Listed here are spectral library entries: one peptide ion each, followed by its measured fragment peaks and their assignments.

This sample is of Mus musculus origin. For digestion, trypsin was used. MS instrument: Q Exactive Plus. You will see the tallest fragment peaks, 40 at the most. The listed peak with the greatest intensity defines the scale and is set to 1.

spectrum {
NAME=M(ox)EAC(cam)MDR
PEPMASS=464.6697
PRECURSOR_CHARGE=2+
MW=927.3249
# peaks
(70.066 0.33),
(74.061 0.65),
(84.045 0.18) <Imm-E-H2O>,
(84.081 1.00),
(86.097 0.15),
(101.108 0.10),
(102.056 0.10) <Imm-E>,
(110.072 0.16),
(129.103 0.27),
(133.043 0.13) <Imm-C(cam)>,
(141.102 0.07),
(147.113 0.07),
(167.081 0.09),
(169.097 0.07),
(175.119 0.50) <y1>,
(185.056 0.08),
(185.092 0.22),
(213.087 0.12) <b2-CH4SO>,
(249.091 0.33) <a2>,
(256.093 0.17),
(259.075 0.15) <b2-H2O>,
(277.086 0.21) <b2>,
(284.126 0.08) <b3-CH4SO>,
(290.146 0.32) <y2>,
(348.123 0.09) <b3>,
(361.026 0.08),
(396.145 0.10),
(400.717 0.12),
(421.187 0.31) <y3>,
(432.671 0.11) <precursor-CH4SO(2+)>,
(456.255 0.08),
(503.295 0.08),
(581.217 0.54) <y4>,
(632.337 0.16),
(652.254 0.71) <y5>,
(703.374 0.31),
(763.284 0.12) <y6-H2O>,
(781.298 0.18) <y6>,
(791.282 0.38),
(800.427 0.59)
}
Reliability: near certain

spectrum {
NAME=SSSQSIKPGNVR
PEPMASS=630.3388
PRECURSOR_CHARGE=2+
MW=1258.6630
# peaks
(97.449 0.06),
(101.071 0.09) <Imm-Q>,
(110.072 0.07),
(129.102 0.24),
(143.118 0.10),
(147.076 0.09) <a2>,
(159.077 0.08),
(171.112 0.11),
(175.071 0.12) <b2>,
(175.119 0.27) <y1>,
(198.086 0.04) <int(SQ-H2O)>,
(216.097 0.16) <int(SQ)>,
(244.092 0.09) <b3-H2O>,
(261.119 0.07),
(272.169 0.08),
(279.129 0.10),
(285.119 0.09) <int(SSQ-H2O)>,
(303.130 0.09) <int(SSQ)>,
(311.172 0.04),
(372.150 0.08) <b4-H2O>,
(398.203 0.09),
(416.213 0.08) <int(SQSI)>,
(426.197 0.03),
(441.172 0.03),
(459.184 0.10) <b5-H2O>,
(477.192 0.11) <b5>,
(525.279 0.04) <y5-NH3>,
(542.304 1.00) <y5>,
(570.295 0.13),
(572.266 0.04) <b6-H2O>,
(576.269 0.03),
(586.289 0.17),
(613.360 0.03),
(670.399 0.53) <y6>,
(783.478 0.25) <y7>,
(789.381 0.14),
(843.380 0.28),
(870.516 0.38) <y8>,
(888.456 0.04),
(987.431 0.07)
}
Reliability: near certain